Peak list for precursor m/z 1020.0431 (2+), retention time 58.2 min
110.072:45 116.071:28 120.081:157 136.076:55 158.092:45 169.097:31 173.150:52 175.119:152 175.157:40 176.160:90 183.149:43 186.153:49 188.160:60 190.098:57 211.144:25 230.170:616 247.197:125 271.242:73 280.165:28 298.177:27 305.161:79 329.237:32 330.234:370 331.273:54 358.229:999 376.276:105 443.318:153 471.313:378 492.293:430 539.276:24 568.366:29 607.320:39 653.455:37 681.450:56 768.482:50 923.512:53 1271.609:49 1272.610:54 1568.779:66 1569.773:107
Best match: [TMT6plex]-QLPLSPAYFGEDGIFR [confident]
Modified residues: a TMT 6/10/11-plex tag on the N-terminus | Monoisotopic mass: 2038.0727 Da | Error: -0.5 ppm | Share of listed intensity explained: 82% | Taxon: Mus musculus | Order not shown by the fragments: P6-E11, G13-F15
Assignments:
imm. F: 120.081
imm. Y: 136.076
y(1)-NH3: 158.092
internal-PA: 169.097
y(1): 175.119
internal-LP-CO: 183.149
internal-LP: 211.144
intact tag: 230.170
internal-PLS-H2O: 280.165
internal-PLS: 298.177
y(2)-NH3: 305.161
a(1): 330.234
b(1): 358.229
a(2): 443.318
b(2): 471.313
y(4): 492.293
b(3): 568.366
y(5): 607.320
a(4): 653.455
b(4): 681.450
b(5): 768.482
y(11): 1271.609
y(11) isotope: 1272.610
y(14): 1568.779
y(14) isotope: 1569.773

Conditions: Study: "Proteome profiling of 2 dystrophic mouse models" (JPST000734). The material is from Mus musculus. Experimental condition: strain: C57BL/6 background; material: tibialis anterior muscle; health: mixed: healthy and Duchenne muscular dystrophy models; multiplexed genotypes: wild type, mdx, mdx52 (3 mice each); fraction: IEF fraction 39. The enzyme used for digestion was trypsin. Acquisition details: instrument Q Exactive, fragmentation HCD.